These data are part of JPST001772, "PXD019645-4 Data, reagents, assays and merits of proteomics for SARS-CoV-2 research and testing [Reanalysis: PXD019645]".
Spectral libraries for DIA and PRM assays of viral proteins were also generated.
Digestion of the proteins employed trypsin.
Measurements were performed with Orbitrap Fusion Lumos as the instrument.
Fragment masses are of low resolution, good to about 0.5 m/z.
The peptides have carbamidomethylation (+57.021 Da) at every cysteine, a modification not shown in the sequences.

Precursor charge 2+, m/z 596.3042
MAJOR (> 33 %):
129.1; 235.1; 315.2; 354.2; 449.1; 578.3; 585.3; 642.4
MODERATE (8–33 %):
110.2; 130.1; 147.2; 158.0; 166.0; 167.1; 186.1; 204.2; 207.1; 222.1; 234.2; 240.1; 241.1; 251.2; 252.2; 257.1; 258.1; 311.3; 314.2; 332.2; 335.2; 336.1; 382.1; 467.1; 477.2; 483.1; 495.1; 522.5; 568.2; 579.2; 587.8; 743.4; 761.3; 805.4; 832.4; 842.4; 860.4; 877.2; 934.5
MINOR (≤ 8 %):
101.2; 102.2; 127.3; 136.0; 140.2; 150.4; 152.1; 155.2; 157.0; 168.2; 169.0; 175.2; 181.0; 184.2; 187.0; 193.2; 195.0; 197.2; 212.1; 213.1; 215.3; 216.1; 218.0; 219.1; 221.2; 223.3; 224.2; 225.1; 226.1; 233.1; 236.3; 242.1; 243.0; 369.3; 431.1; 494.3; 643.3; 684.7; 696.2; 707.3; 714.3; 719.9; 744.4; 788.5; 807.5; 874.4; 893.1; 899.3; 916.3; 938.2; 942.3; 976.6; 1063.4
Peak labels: 147.2 (y1) | 204.2 (y2) | 332.2 (y3) | 585.3 (y6) | 642.4 (y7) | 805.4 (y8) | 934.5 (y9) | 1063.4 (y10) | 258.1 (b2) | 761.3 (b7) | 860.4 (b8) | 129.1 (y1-H2O) | 186.1 (y2-H2O) | 314.2 (y3-H2O) | 315.2 (y3-NH3) | 240.1 (b2-H2O) | 369.3 (b3-H2O) | 743.4 (b7-H2O) | 842.4 (b8-H2O) | 101.2 (a1) | 832.4 (a8) | 136.0 (Imm-Y) | 643.3 (y7 M+1)
Putative peptide: KEEYGPGVQGK
Conf.: secure, 99%
Modifications: none; Chemical formula: C52H82N14O18; Explained intensity: 41%; Backbone bonds with an ion: 9 of 10; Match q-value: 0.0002; Measured neutral mass: 1190.594 Da; Order not fixed by the main ion series: P6-G7